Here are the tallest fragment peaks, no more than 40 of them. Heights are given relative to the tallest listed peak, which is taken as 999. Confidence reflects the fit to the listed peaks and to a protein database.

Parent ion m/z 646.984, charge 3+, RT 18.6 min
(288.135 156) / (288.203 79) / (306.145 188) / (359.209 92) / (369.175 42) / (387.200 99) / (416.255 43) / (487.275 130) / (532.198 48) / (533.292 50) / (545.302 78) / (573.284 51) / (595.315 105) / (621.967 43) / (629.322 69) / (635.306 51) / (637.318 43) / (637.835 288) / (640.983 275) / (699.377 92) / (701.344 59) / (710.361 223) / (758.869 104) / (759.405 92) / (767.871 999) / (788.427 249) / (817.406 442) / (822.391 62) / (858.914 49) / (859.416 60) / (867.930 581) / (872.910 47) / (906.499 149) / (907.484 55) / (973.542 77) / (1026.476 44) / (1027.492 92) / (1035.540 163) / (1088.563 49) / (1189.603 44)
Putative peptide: GFTVDETTDGKGSVEQIR (very strong, 99%)
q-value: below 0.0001; Species: Myxococcus xanthus; Precursor neutral mass: 1937.930 Da
Marked peaks: 767.871: y14++, 867.930: y16++, 817.406: y15++, 640.983: p-H2O+++, 788.427: y7, 710.361: y13++, 306.145: b3, 288.135: b3-H2O, 487.275: y9++, 595.315: y11++, 758.869: y14-H2O++, 387.200: b4-H2O, 288.203: y2, 545.302: y4, 973.542: y9, 859.416: y16-NH3++, 1088.563: y10, 637.318: y12-NH3++

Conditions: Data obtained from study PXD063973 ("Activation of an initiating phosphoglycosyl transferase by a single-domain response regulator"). The analysed material came from Myxococcus xanthus DK 1622. Sample conditions: strain: DK1622 background; material: cells. Enzyme: trypsin. Note that the data were acquired on Orbitrap Exploris 480 with HCD fragmentation.